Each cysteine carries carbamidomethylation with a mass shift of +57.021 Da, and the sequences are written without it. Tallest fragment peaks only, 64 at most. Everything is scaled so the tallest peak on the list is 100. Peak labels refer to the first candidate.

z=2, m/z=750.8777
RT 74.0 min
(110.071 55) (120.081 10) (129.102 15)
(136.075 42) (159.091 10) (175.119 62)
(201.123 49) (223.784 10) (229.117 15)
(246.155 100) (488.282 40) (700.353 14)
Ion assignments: y1 (175.119) | a2 (201.123) | b2 (229.117) | y2 (246.155) | y4 (488.282) | y6 (700.353)
Possible peptides:
  DLADMVRPDLEAR [strong]
Modified residues: none
Share of listed intensity explained: 66%
Backbone bonds with an ion: 5 of 12
Stretches of unproven order: D1-L2, A3-R7, P8-D9, L10-E11

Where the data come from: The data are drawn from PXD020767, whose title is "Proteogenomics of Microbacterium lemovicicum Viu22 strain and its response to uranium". The sample derives from Microbacterium sp. LEw-1055. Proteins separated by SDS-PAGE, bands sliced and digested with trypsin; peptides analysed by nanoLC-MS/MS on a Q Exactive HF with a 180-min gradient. Experimental condition: strain: Viu22. Digestion: trypsin. Recorded on Q Exactive HF.